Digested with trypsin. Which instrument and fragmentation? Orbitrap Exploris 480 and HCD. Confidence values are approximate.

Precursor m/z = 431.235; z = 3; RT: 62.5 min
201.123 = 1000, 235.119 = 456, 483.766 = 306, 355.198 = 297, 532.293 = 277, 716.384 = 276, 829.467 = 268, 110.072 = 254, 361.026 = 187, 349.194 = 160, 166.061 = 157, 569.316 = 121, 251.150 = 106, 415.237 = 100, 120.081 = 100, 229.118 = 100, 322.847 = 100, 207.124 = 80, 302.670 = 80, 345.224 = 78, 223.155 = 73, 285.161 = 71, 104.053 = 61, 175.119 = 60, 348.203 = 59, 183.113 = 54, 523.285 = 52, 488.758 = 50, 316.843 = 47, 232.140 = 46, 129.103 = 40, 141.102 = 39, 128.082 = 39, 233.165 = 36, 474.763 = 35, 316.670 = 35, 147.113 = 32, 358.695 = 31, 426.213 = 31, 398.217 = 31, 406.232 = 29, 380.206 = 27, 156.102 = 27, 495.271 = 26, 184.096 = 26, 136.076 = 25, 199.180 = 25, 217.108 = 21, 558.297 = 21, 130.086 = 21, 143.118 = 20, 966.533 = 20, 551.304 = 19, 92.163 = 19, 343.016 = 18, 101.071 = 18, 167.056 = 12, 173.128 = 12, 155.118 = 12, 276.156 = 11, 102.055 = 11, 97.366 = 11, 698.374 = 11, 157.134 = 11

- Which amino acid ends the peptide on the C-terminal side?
  Arginine, written R.

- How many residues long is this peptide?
  A total of 11 residues.

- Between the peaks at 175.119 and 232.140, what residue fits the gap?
  Delta = 57.021; match: glycine (G) (residue mass 57.021).

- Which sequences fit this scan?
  {"DLPHLFHSLGR": 0.99}

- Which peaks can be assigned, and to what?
  110.072 is imm. H, 120.081 is imm. F, 175.119 is y1, 201.123 is a2, 207.124 is PH-CO internal, 223.155 is HL-CO internal, 229.118 is b2, 232.140 is y2, 235.119 is PH internal, 251.150 is HL internal, 276.156 is y5-H2O++, 285.161 is y5++, 322.847 is y8+++, 345.224 is y3, 348.203 is LPH internal, 355.198 is y9+++, 358.695 is y6++, 398.217 is HLF internal, 406.232 is y7-H2O++, 415.237 is y7++, 474.763 is y8-H2O++, 483.766 is y8++, 495.271 is PHLF internal, 523.285 is y9-H2O++, 532.293 is y9++, 551.304 is y5-H2O, 569.316 is y5, 698.374 is y6-H2O, 716.384 is y6, 829.467 is y7, 966.533 is y8